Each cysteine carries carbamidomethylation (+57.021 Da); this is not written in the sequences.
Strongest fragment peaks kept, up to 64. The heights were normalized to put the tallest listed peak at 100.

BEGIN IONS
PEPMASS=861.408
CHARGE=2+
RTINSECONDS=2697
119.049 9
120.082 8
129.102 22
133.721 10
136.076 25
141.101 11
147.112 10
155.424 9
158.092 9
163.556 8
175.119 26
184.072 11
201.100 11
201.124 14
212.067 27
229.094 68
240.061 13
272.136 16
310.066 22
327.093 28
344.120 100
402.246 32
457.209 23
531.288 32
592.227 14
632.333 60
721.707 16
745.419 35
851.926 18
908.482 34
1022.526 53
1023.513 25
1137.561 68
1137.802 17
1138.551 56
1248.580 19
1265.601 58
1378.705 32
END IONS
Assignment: NNDLQDNYLTELNR - 0.99
Monoisotopic mass: 1720.8016 Da; Share of listed intensity explained: 72%; Cleavages seen: 11 of 13; Protein: Leucine zipper protein 1 (Luzp1, Q8R4U7); Residues: 320-333
Labelled peaks: 136.076 imm(Y) | 158.092 y1-NH3 | 175.119 y1 | 201.100 a2 | 212.067 b2-NH3 | 229.094 b2 | 272.136 y2-NH3 | 327.093 b3-NH3 | 344.120 b3 | 402.246 y3 | 457.209 b4 | 531.288 y4 | 632.333 y5 | 745.419 y6 | 908.482 y7 | 1022.526 y8 | 1137.561 y9 | 1248.580 y10-NH3 | 1265.601 y10 | 1378.705 y11

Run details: The specimen is from Mus musculus. Anti-ORF1p antibody on Dynabeads M-270 Epoxy, testis extracts; beads dissolved in SDS/DTT, in-solution trypsin digestion, desalting; nanoLC (UltiMate 3000, PicoFrit C18, 3-36% acetonitrile) on Q Exactive; Proteome Discoverer SEQUEST, PSM counts. Sample details: strain: C57BL/6; material: testis extract; genotype: Mael knockout; time: 3 months of age; treatment: anti-ORF1p immunoprecipitation; extract: 300 mM KCl wash; rnase treatment: none. The protein sample was treated with trypsin for digestion. For these measurements the instrument was Q Exactive and fragmentation was done by HCD.